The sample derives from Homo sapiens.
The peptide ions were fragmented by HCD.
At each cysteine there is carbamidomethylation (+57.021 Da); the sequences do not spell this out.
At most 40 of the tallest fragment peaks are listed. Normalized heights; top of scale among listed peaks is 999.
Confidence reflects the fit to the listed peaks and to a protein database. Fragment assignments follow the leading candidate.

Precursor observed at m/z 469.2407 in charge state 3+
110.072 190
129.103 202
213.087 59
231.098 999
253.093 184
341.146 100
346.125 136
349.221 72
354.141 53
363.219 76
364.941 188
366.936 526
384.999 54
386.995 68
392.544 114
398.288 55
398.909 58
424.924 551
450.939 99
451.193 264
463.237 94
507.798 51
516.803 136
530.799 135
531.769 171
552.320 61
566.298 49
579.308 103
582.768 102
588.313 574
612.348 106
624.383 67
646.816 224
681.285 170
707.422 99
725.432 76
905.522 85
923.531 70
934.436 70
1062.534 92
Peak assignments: y(2) = 231.098; b(10)++ = 588.313; int(PTHD) = 451.193; y(11)++ = 646.816; imm H = 110.072; int(HD) = 253.093; y(6) = 681.285; y(3) = 346.125; b(9)++ = 530.799; b(10)-H2O++ = 579.308; y(10)++ = 582.768; y(6)++ = 341.146; b(6)-H2O = 707.422; parent-H2O+++ = 463.237; b(8)-H2O = 905.522; b(6)++ = 363.219; b(6) = 725.432; b(8) = 923.531; b(5) = 624.383; y(2)-H2O = 213.087; b(3) = 398.288; int(THD) = 354.141
Call: LKRPETPTHDPD, high
Modifications: none
Calculated monoisotopic mass: 1404.6997 Da
Error: +0.4 ppm
Explained intensity: 59%
Cleavages seen: 8 of 11
From protein: Protein phosphatase 1 regulatory subunit 15A (PPP1R15A, O75807)
Position in protein: 535-546
Protein's organism: Homo sapiens
Measured neutral mass: 1404.700 Da